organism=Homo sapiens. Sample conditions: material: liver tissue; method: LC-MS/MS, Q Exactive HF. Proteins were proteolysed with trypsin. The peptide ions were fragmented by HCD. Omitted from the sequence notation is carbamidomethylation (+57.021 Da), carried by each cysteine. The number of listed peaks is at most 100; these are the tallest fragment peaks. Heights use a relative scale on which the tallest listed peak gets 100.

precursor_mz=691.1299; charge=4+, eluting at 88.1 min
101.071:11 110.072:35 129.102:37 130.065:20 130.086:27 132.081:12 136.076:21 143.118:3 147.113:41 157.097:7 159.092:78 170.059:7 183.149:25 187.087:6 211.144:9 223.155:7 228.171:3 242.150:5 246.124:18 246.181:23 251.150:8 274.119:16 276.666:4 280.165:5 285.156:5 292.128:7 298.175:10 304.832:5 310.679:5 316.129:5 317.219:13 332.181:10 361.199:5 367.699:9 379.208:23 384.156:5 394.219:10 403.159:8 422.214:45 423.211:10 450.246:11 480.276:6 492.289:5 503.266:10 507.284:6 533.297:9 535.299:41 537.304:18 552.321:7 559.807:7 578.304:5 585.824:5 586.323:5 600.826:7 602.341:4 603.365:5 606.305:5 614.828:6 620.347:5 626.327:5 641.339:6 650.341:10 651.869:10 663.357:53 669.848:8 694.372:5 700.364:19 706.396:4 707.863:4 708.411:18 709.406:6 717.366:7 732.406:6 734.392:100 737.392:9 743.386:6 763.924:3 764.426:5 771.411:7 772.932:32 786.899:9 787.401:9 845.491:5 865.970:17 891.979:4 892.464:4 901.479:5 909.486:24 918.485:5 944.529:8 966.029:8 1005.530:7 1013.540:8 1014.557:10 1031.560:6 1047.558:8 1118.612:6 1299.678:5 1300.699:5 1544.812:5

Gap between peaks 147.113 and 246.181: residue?
The spacing comes out at 99.068. That corresponds to valine (V), residue mass 99.068.

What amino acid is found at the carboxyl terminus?
Lysine, K.

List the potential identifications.
[Carbamyl]-LQHIQAPLSWELVRPHIYGYAVK
Probability correct: 99%

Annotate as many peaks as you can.
Q immonium (101.07) | H immonium (110.07) | a1 (129.10) | y1-NH3 (130.09) | Y immonium (136.08) | y1 (147.11) | b1 (157.10) | W immonium (159.09) | internal-PL-CO (183.15) | internal-PL (211.14) | internal-HI-CO (223.16) | y2-H2O (228.17) | internal-IQ (242.15) | internal-SW-CO (246.12) | y2 (246.18) | internal-HI (251.15) | internal-SW (274.12) | internal-PLS-H2O (280.17) | b2 (285.16) | internal-GYA (292.13) | internal-PLS (298.18) | internal-WE (316.13) | y3 (317.22) | b5++ (332.18) | b6++ (367.70) | internal-QHI (379.21) | internal-YGY (384.16) | a3 (394.22) | internal-SWE (403.16) | b3 (422.21) | internal-HIQA (450.25) | y4 (480.28) | b9-H2O++ (507.28) | b4 (535.30) | y5 (537.30) | y20++++ (585.82) | y10++ (602.34) | y11++ (651.87) | b5 (663.36) | y6 (700.36) | a6 (706.40) | y12++ (708.41) | b6-NH3 (717.37) | b6 (734.39) | y13-H2O++ (763.92) | y13-NH3++ (764.43) | b13-NH3++ (771.41) | y13++ (772.93) | y14++ (865.97) | y15++ (909.49) | b8 (944.53) | y16++ (966.03) | y17++ (1014.56) | b9 (1031.56) | y9 (1047.56) | b22-NH3++ (1299.68)